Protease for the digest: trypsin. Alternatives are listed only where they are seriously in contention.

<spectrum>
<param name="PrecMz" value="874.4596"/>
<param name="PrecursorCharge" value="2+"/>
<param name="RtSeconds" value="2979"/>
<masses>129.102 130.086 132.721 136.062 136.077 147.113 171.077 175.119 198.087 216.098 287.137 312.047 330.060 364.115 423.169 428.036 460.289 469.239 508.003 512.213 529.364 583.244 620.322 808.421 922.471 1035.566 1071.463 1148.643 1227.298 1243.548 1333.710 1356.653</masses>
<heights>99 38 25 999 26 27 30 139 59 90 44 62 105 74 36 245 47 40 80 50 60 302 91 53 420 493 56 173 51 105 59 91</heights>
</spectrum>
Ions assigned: 175.119 y1+; 460.289 y4+; 808.421 y7+; 922.471 y8+; 1035.566 y9+; 1148.643 y10+; 1333.710 y12+; 287.137 b3+; 512.213 b5-NH3+; 583.244 b6-NH3+; 198.087 SQ-H2O internal; 216.098 SQ internal; 136.077 imm Y
ID: QASQNAILNANYIATR
Certainty: near certain, 98%
PTMs: none | Molecular formula: C74H122N24O25 | Calculated mass: 1746.9013 Da | Explained intensity: 46% | Cleavages seen: 8 of 15